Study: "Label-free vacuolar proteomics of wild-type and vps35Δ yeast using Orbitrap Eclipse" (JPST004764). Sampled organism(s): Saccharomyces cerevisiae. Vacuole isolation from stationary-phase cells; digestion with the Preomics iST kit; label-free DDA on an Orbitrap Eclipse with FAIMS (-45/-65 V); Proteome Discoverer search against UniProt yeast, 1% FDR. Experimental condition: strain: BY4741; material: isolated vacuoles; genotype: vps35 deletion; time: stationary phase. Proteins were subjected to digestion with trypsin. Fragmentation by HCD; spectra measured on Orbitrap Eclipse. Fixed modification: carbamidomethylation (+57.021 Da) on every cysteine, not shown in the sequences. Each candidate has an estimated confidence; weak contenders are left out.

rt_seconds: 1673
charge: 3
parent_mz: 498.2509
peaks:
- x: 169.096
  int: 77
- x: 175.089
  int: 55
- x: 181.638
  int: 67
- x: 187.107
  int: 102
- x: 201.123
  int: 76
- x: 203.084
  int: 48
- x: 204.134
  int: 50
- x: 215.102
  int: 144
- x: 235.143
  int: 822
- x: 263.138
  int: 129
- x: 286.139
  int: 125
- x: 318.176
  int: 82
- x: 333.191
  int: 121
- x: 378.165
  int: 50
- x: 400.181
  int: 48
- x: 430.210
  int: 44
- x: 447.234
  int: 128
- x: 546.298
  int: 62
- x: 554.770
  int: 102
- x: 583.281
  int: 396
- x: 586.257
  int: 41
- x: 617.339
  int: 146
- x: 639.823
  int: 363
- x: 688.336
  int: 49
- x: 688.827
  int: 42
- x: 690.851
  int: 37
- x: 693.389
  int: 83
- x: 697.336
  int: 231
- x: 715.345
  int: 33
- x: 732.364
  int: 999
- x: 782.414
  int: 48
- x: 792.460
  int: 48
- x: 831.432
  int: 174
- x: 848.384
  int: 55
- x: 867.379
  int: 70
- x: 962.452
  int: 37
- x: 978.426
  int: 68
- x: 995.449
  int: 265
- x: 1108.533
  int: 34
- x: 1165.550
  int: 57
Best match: VDLGIGAYRDDNGK, 99%
PTMs: none
Chemical formula: C63H101N19O23
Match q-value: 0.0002
Protein: Aspartate aminotransferase, cytoplasmic (AAT2, P23542)
Protein positions: 33-46
Precursor neutral mass: 1491.731 Da
Interpreted peaks:
m/z 204.134: y2
m/z 318.176: y3
m/z 995.449: y9
m/z 1108.533: y10
m/z 554.770: y10++
m/z 1165.550: y11
m/z 583.281: y11++
m/z 639.823: y12++
m/z 697.336: y13++
m/z 215.102: b2
m/z 978.426: y9-NH3
m/z 688.336: y13-H2O++
m/z 688.827: y13-NH3++
m/z 187.107: a2
m/z 286.139: internal DLG